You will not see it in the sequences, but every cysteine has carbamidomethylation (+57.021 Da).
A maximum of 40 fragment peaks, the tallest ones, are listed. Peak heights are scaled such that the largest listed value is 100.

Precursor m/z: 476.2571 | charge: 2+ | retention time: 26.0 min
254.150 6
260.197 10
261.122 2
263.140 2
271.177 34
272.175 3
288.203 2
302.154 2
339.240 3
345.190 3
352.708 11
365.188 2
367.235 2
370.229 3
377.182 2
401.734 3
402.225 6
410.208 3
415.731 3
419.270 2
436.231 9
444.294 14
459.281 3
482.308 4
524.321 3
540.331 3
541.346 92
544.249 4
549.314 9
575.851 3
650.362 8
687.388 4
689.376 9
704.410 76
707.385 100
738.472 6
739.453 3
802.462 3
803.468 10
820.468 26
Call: MLGTLFNR (0.99)
Theoretical neutral mass: 950.5008 Da
Error: -1.2 ppm
Backbone bonds with an ion: 5 of 7
Protein match: Acyltransferase (MXAN_4028, Q1D566)
Protein positions: 412-419
Precursor neutral mass: 950.500 Da
Residues whose order the peaks leave open: F6-R8
Identified fragments:
254.150 6 ?
260.197 10 ?
261.122 2 ?
263.140 2 ?
271.177 34 ?
272.175 3 ?
288.203 2 ?
302.154 2 b3
339.240 3 ?
345.190 3 y6-H2O++
352.708 11 ?
365.188 2 ?
367.235 2 ?
370.229 3 ?
377.182 2 ?
401.734 3 y7-H2O++
402.225 6 y7-NH3++
410.208 3 ?
415.731 3 ?
419.270 2 ?
436.231 9 y3
444.294 14 ?
459.281 3 ?
482.308 4 ?
524.321 3 ?
540.331 3 ?
541.346 92 ?
544.249 4 ?
549.314 9 y4
575.851 3 ?
650.362 8 y5
687.388 4 ?
689.376 9 y6-H2O
704.410 76 ?
707.385 100 y6
738.472 6 ?
739.453 3 ?
802.462 3 y7-H2O
803.468 10 ?
820.468 26 y7

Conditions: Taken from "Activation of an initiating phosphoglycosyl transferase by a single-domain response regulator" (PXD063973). This sample is of Myxococcus xanthus DK 1622 origin. Conditions of this sample: strain: DK1622 background; material: cells. Peptides were produced with trypsin as the protease. MS/MS on Orbitrap Exploris 480, fragmentation by HCD.